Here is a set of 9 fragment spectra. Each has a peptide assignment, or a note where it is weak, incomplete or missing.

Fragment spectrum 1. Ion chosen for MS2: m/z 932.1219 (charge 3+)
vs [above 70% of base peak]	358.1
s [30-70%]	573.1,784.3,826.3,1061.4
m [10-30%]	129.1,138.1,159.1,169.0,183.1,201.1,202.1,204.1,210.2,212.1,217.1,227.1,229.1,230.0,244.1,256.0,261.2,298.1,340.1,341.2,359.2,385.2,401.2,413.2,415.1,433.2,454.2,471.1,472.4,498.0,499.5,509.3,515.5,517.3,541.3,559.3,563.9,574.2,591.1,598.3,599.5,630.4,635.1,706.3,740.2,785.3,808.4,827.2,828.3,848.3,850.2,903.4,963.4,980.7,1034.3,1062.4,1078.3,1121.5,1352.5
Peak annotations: no assignments
Proposed sequence: unassigned

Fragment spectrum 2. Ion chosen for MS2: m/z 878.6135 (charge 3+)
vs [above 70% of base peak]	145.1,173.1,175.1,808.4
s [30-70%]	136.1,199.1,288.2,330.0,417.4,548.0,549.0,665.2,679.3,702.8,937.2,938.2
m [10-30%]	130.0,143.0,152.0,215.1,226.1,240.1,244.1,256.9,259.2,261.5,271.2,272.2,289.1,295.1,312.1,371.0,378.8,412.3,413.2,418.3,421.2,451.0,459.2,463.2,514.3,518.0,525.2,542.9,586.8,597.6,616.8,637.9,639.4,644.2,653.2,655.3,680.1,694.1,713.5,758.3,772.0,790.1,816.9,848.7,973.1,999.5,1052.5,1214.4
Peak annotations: 175.1 (y1 +R), 288.2 (y2 +I), 417.4 (y3 +E), 679.3 (y5 +MM), 808.4 (y6 +E), 937.2 (y7 +E), 1052.5 (y8 +D), 173.1 (b2 +TA), 244.1 (b3 +A), 271.2 (y2-NH3), 226.1 (b3-H2O), 145.1 (a2), 136.1 (imm. Y), 680.1 (y5 isotope)
Proposed sequence: TAAGEYDS(ph)DS(ph)ES(ph)EDEEMMEIR
Estimated probability: 0.70
Competing matches: TAAGEY(ph)DS(ph)DSES(ph)EDEEMMEIR (confidence 0.10); TAAGEY(ph)DS(ph)DS(ph)ESEDEEMMEIR (confidence 0.05); TAAGEY(ph)DSDS(ph)ES(ph)EDEEMMEIR (confidence 0.05)
Localization is not certain.

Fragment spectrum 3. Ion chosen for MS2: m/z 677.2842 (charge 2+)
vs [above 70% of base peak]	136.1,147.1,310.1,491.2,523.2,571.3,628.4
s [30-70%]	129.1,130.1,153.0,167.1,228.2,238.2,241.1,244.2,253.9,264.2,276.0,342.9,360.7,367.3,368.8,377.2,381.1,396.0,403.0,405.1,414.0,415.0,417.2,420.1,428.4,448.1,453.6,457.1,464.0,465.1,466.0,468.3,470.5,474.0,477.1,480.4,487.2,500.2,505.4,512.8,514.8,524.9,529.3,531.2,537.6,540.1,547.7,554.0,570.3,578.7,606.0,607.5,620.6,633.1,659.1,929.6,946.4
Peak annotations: 147.1 (y1 +K), 276.0 (y2 +E), 540.1 (y4 +TY), 946.4 (y8), 310.1 (b3-H3PO4), 628.4 (prec-H3PO4++), 136.1 (imm. Y)
Proposed sequence: T(ph)PEVSGYTYEK
Estimated probability: 0.90
Elemental formula: C57H85N12O24P; Calculated monoisotopic mass: 1352.5537 Da

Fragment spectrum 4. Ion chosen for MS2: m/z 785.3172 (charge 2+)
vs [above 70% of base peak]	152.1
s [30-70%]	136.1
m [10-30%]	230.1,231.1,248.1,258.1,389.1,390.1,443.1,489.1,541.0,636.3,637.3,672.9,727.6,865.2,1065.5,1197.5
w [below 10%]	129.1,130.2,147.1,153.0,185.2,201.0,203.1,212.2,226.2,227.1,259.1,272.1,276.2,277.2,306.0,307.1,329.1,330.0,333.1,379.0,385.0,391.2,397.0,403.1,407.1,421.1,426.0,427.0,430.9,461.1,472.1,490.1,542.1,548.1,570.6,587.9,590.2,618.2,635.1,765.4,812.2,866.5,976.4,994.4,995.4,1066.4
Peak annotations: 147.1 (y1 +K), 333.1 (y3 +GE), 407.1 (b3 +QFM), 129.1 (y1-H2O), 489.1 (y5-H3PO4), 636.3 (y6-H3PO4), 994.4 (y9-H3PO4), 1065.5 (y10-H3PO4), 389.1 (b3-H2O), 390.1 (b3-NH3), 461.1 (b4-NH3), 590.2 (b5-NH3), 248.1 (a2), 258.1 (b2-H2O or y2-H2O), 276.2 (y2 or b2), 391.2 (b3-NH3 isotope), 1066.4 (y10-H3PO4 isotope)
Proposed sequence: QFMAETQFS(ph)SGEK
Estimated probability: 0.50
Competing matches: QFMAETQFSS(ph)GEK (confidence 0.30); QFMAET(ph)QFSSGEK (confidence 0.15)
Localization is not certain.

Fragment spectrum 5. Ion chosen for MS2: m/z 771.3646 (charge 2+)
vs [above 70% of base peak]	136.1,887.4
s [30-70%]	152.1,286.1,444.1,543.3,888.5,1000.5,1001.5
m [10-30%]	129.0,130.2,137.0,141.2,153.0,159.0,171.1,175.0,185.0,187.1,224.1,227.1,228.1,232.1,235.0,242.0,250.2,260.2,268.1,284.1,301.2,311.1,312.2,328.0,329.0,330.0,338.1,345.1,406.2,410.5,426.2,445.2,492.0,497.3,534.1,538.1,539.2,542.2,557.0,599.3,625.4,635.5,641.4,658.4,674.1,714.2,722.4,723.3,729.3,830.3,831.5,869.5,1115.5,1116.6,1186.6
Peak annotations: 175.0 (y1 +R), 232.1 (y2 +G), 345.1 (y3 +L), 543.3 (y5 +VV), 658.4 (y6 +D), 729.3 (y7 +A), 830.3 (y8 +T), 887.4 (y9 +G), 1000.5 (y10 +L), 1115.5 (y11 +D), 159.0 (b2 +SA), 542.2 (b5 +S(ph)TD), 426.2 (y4-H2O), 228.1 (b3-H3PO4), 329.0 (b4-H3PO4), 444.1 (b5-H3PO4 or y4), 722.4 (prec-H3PO4++), 831.5 (y8 isotope), 888.5 (y9 isotope), 1001.5 (y10 isotope)
Proposed sequence: SAS(ph)TDLGTADVVLGR
Estimated probability: 0.80
Competing matches: S(ph)ASTDLGTADVVLGR (confidence 0.15); SAST(ph)DLGTADVVLGR (confidence 0.05)
Localization is not certain.

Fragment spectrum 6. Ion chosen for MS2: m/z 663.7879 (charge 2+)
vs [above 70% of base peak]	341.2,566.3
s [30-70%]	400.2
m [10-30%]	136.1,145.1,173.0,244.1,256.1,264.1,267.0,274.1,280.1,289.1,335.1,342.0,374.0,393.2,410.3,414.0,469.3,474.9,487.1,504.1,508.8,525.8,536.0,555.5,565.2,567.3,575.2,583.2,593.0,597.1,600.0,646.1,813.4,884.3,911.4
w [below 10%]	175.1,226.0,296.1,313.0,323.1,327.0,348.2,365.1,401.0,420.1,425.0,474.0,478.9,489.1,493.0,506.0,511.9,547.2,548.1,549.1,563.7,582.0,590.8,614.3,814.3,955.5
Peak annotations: 175.1 (y1 +R), 400.2 (y4 +PGA), 348.2 (y6++ +QS(ph)), 911.4 (y8 +SE), 173.0 (b2 +TA), 274.1 (b3 +T), 469.3 (y5-H3PO4), 813.4 (y8-H3PO4), 884.3 (y9-H3PO4), 955.5 (y10-H3PO4), 256.1 (b3-H2O), 327.0 (b4-H2O), 614.3 (b7-H2O), 145.1 (a2), 401.0 (y4 isotope), 814.3 (y8-H3PO4 isotope)
Proposed sequence: TATAASEQS(ph)PGAR
Estimated probability: 0.95
Elemental formula: C49H84N17O24P; Calculated monoisotopic mass: 1325.5613 Da

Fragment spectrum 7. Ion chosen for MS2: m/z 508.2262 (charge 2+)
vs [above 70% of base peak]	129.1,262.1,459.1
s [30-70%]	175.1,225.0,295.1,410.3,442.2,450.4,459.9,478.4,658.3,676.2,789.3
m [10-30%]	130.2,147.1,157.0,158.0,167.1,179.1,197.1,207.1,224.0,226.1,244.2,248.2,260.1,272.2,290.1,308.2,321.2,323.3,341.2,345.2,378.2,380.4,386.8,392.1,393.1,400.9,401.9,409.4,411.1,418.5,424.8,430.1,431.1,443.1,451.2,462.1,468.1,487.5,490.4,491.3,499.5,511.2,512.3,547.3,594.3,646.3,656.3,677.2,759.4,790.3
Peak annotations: 175.1 (y1 +R), 262.1 (y2 +S), 478.4 (y4 +SE), 323.3 (y5++ +S(ph)), 157.0 (y1-H2O), 244.2 (y2-H2O), 547.3 (y5-H3PO4), 676.2 (y6-H3PO4), 789.3 (y7-H3PO4), 224.0 (b2-H2O), 656.3 (b6-H3PO4), 459.1 (prec-H3PO4++), 499.5 (prec-H2O++), 677.2 (y6-H3PO4 isotope), 790.3 (y7-H3PO4 isotope)
Proposed sequence: KLES(ph)SESR
Estimated probability: 0.70
Competing matches: KLESS(ph)ESR (confidence 0.15); KLESSES(ph)R (confidence 0.15)
Localization is not certain.

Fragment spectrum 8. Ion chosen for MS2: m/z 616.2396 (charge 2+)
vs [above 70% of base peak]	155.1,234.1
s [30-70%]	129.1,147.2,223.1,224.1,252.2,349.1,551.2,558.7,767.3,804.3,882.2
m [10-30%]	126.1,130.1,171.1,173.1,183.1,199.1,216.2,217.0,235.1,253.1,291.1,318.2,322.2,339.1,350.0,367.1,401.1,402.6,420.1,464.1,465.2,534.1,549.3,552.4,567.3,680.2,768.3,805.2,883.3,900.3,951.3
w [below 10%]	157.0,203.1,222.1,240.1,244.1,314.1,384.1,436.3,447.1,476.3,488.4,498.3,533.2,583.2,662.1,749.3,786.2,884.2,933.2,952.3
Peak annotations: no assignments
Proposed sequence: no reliable match

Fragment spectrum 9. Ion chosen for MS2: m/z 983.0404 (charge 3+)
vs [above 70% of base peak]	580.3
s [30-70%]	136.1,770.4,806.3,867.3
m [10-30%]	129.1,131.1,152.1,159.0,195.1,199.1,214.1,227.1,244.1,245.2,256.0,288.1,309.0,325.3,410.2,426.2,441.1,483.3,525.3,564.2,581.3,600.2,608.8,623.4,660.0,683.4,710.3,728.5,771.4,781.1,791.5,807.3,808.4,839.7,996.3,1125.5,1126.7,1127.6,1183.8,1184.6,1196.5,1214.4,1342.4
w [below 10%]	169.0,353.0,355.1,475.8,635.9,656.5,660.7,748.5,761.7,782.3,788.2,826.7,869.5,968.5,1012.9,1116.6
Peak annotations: no assignments
Proposed sequence: no peptide assigned

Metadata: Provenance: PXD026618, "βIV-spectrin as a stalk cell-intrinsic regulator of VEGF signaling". Organism: Mus musculus. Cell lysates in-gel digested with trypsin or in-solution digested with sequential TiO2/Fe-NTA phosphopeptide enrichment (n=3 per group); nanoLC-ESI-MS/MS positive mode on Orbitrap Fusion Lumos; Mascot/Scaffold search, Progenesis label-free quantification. Acquisition instrument: Orbitrap Fusion Lumos. Fragment masses are of low resolution, good to about 0.5 m/z.